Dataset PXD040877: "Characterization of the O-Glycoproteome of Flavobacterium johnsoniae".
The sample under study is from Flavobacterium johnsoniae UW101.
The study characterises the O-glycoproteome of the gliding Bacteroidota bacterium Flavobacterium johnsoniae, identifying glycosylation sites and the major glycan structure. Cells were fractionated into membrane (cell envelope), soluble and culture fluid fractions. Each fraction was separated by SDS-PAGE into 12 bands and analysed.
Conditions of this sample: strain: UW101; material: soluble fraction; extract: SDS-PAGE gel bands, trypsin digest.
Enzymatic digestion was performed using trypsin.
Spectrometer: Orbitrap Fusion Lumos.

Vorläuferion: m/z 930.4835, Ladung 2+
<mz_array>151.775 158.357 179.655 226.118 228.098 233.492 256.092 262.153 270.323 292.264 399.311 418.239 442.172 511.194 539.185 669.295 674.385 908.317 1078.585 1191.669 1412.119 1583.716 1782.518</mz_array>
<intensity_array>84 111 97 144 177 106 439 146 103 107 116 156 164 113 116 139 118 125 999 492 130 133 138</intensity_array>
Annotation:
ion	m/z
y2	262.153
y4	418.239
y10	1078.585
y11	1191.669
b2	256.092
b3	442.172
b5	669.295
b4-NH3	539.185
a2	228.098
Leading candidate: [Delta:H(2)C(2)]-DNWNILPSLSYIGVSR
Confidence in the match: 35%
Measured neutral mass: 1858.952 Da